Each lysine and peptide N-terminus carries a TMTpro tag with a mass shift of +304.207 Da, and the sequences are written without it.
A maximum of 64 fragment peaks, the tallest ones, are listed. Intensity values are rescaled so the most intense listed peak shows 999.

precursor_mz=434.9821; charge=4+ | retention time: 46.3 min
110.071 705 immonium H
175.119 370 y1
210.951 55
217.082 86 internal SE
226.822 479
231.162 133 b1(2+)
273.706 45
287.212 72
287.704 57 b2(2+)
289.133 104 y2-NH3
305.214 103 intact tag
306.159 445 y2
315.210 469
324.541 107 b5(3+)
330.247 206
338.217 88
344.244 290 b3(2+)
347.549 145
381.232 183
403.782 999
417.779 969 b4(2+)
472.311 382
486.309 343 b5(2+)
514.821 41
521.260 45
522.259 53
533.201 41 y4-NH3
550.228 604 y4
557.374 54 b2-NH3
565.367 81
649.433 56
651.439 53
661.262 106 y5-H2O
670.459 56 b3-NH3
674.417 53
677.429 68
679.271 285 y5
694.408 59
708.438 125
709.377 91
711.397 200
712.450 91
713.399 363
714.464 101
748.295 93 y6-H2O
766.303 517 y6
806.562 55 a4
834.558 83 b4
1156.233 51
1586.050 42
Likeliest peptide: RIIFHSEDEMR
Confidence: 99%
Mass error: -0.4 ppm; Intensity explained: 54%; Bond coverage: 9 of 10; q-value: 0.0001; Protein: Dihydroorotase (pyrC, Q6MJT0); Position in protein: 184-194; Taxon: Bdellovibrio bacteriovorus

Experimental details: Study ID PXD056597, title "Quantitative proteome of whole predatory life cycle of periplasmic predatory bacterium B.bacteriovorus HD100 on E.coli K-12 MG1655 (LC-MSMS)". Sample source (organism): Bdellovibrio bacteriovorus HD100. Conditions of this sample: strain: HD100 and K-12 MG1655; material: cell pellet; genotype: wild type; medium: Ca/HEPES buffer. The protein sample was treated with trypsin for digestion. Instrument | Orbitrap Fusion Lumos.